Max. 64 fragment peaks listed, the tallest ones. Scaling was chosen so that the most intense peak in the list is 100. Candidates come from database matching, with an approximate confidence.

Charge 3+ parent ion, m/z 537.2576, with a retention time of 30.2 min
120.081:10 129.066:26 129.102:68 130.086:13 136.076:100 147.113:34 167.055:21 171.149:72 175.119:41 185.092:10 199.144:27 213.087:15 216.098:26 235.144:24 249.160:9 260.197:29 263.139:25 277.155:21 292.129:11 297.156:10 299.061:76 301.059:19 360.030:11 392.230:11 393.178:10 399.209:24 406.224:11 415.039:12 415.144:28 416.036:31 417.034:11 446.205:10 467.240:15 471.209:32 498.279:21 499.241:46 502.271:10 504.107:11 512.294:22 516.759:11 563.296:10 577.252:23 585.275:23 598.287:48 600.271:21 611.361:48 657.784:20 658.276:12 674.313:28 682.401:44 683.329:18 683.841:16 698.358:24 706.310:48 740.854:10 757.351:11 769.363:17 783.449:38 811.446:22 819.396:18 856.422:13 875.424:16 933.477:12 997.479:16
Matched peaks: 175.119 -> y1 +R; 997.479 -> y8; 499.241 -> y8²⁺; 600.271 -> y10²⁺ +SD; 657.784 -> y11²⁺ +D; 706.310 -> y12²⁺ +P; 471.209 -> y12³⁺; 199.144 -> b2 +VV; 933.477 -> y8-CH4SO; 467.240 -> y8-CH4SO²⁺; 674.313 -> y12-CH4SO²⁺; 171.149 -> a2; 415.144 -> int PDSD; 136.076 -> Y immonium
Interpretation: VVPDSDPAKEM[+15.9949]YSR
Reliability: 90%
Precursor error: +3.5 ppm
Matched intensity: 32%
Cleavages seen: 5 of 13
Measured neutral mass: 1608.751 Da
Another precursor seems to contribute: AGYTAVISHR (2+, m/z 537.79): 129.066 -> b2; 292.129 -> b3; 393.178 -> b4; 399.209 -> y3; 512.294 -> y4; 611.361 -> y5; 682.401 -> y6; 783.449 -> y7

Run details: The peptides come from proteins digested with trypsin.